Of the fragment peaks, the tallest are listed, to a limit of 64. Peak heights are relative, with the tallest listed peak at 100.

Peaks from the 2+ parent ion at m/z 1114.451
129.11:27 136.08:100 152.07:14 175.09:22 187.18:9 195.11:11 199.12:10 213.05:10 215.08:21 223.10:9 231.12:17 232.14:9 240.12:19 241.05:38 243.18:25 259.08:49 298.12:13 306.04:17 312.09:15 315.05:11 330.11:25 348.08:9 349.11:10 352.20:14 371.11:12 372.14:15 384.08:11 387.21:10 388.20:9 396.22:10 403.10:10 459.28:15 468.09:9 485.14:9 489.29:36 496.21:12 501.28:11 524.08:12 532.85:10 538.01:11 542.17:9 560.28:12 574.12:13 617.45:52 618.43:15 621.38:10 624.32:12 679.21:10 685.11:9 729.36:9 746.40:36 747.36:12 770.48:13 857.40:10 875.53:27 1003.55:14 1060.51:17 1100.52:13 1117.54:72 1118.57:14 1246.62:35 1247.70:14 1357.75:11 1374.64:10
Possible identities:
1) IEEEGS[Phospho]EQEGGQEEGAGGLSR (confidence 99%)
Monoisotopic mass: 2226.8914 Da; Matched intensity: 43%; Backbone bonds with an ion: 14 of 20; Species: Mus musculus
Fragment assignments: 175.09 y1 | 215.08 a2 | 243.18 b2 | 372.14 b3 | 489.29 y5 | 501.28 b4 | 560.28 y6 | 617.45 y7 | 618.43 y7 iso1 | 729.36 y8-NH3 | 746.40 y8 | 747.36 y8 iso1 | 857.40 y9-H2O | 875.53 y9 | 1003.55 y10 | 1060.51 y11 | 1100.52 y12-NH3 | 1117.54 y12 | 1118.57 y12 iso1 | 1246.62 y13 | 1247.70 y13 iso1 | 1374.64 y14

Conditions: The biological material was derived from Mus musculus. Tandem mass spectra were obtained on Orbitrap Fusion Lumos. The fragment scans are low resolution (about ±0.5 m/z).